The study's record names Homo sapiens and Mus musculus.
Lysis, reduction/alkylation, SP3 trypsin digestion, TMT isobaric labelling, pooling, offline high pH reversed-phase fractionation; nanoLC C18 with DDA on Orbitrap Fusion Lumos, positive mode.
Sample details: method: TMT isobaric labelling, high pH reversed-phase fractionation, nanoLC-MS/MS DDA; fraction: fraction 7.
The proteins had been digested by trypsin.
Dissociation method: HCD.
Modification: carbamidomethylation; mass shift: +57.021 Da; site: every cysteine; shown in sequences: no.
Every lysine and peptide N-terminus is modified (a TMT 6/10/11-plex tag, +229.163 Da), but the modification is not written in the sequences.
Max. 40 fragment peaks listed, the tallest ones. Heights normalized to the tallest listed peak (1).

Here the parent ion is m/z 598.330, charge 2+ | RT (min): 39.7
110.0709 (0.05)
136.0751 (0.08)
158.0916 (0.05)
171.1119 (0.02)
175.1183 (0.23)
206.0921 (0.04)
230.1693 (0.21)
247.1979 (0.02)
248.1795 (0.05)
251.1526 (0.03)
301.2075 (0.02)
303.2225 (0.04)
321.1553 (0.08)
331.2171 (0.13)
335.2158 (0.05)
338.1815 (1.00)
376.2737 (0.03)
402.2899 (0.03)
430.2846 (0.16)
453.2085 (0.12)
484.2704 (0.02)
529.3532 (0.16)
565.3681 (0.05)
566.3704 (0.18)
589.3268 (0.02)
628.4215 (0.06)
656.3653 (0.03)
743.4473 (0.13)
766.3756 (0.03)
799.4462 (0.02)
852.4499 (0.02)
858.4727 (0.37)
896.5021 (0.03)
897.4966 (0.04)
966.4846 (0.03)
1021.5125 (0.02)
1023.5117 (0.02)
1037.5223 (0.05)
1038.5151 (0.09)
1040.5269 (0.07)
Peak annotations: [(136.0751, "imm(Y)"), (158.0916, "y1-NH3"), (175.1183, "y1"), (230.1693, "whole tag"), (303.2225, "a1"), (321.1553, "y2-NH3"), (331.2171, "b1"), (338.1815, "y2"), (402.2899, "a2"), (430.2846, "b2"), (453.2085, "y3"), (529.3532, "b3"), (589.3268, "parent-H2O²⁺"), (628.4215, "b4"), (743.4473, "b5"), (766.3756, "y6"), (858.4727, "b6")]
Hits:
1) TVVVDDYR: very high
Modified residues: only the fixed ones | Calculated mass: 1194.6447 Da | Intensity explained: 74% | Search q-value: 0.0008 | Species: Mus musculus